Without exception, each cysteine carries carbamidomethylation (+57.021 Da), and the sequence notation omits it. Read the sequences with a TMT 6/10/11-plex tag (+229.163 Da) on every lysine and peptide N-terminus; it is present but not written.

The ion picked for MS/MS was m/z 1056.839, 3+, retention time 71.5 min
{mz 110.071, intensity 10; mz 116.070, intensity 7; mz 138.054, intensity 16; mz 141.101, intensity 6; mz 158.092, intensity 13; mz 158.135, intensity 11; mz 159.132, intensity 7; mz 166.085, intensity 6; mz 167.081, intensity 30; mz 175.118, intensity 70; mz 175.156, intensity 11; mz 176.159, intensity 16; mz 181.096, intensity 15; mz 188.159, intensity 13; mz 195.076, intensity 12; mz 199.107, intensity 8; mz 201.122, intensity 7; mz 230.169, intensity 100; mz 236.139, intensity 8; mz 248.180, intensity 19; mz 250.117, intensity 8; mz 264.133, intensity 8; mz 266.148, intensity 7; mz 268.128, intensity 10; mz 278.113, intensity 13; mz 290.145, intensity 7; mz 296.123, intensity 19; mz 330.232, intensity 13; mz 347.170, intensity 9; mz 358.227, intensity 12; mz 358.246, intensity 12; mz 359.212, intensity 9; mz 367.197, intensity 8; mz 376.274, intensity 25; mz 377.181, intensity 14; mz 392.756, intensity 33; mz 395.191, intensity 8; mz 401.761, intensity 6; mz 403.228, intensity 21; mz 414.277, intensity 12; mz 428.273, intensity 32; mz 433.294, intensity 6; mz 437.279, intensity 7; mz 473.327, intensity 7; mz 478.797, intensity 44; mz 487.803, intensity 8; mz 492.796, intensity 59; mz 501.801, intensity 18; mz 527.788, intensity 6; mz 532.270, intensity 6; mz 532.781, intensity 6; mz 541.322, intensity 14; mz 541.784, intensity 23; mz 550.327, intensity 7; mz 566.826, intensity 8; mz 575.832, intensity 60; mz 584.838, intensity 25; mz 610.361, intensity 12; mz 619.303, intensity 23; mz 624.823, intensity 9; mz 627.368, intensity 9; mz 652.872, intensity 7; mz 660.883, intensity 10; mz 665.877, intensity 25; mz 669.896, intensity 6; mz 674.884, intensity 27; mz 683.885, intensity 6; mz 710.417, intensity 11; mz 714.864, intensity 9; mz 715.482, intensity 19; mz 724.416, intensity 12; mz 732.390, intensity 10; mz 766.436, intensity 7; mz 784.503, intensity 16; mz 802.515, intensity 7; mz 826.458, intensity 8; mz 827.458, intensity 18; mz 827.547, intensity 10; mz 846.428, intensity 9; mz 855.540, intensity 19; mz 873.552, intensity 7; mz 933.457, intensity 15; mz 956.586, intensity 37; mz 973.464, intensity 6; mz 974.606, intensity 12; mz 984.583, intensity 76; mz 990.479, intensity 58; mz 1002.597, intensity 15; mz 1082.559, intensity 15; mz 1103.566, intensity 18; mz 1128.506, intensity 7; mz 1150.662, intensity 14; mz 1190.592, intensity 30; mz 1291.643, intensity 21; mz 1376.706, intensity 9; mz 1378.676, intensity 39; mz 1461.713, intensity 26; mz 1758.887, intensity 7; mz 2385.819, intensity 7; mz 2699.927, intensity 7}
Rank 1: QKS[+79.9663]AEPS[+79.9663]PTVM[+15.9949]STSLGSNLSELDR
Posterior probability: 45%
Other candidates: QKSAEPS[+79.9663]PT[+79.9663]VM[+15.9949]STSLGSNLSELDR - 25%; QKS[+79.9663]AEPSPT[+79.9663]VM[+15.9949]STSLGSNLSELDR - 10%; QKSAEPS[+79.9663]PTVM[+15.9949]S[+79.9663]TSLGSNLSELDR - 10%
Organism: Homo sapiens
Precursor neutral mass: 3167.495 Da
Assigned peaks, taking the likeliest candidate: 230.169 = tag ion | 984.583 = b5-H3PO4 | 175.118 = y1 | 492.796 = b5-H3PO4 2+ | 990.479 = y9 | 1378.676 = y13 | 392.756 = b3-H3PO4 2+ | 428.273 = b4-H3PO4 2+ | 1190.592 = y11 | 1461.713 = y14-CH4SO | 541.784 = b5 2+ | 619.303 = y5 | 403.228 = y3 | 1291.643 = y12 | 855.540 = b4-H3PO4 | 715.482 = b2 | 1103.566 = y10 | 784.503 = b3-H3PO4 | 1082.559 = b5 | 933.457 = y8 | 181.096 = internal PT-H2O | 541.322 = b6-H3PO4 2+ | 158.092 = y1-NH3 | 330.232 = a1 | 358.246 = b2 2+ | 358.227 = b1 | 732.390 = y6 | 624.823 = b7-H3PO4 2+ | 846.428 = y7 | 199.107 = internal PT | 1758.887 = y17-CH4SO | 290.145 = y2 | 201.122 = internal TV | 532.270 = y4 | 532.781 = b5-H2O 2+

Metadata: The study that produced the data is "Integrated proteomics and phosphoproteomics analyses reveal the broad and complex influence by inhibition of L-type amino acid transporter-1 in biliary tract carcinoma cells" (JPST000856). Sample organism: Homo sapiens. Experimental condition: strain: KKU-100; material: biliary tract cancer cells; extract: IMAC phosphopeptide enrichment. The proteins were cleaved with trypsin. Instrument: Q Exactive.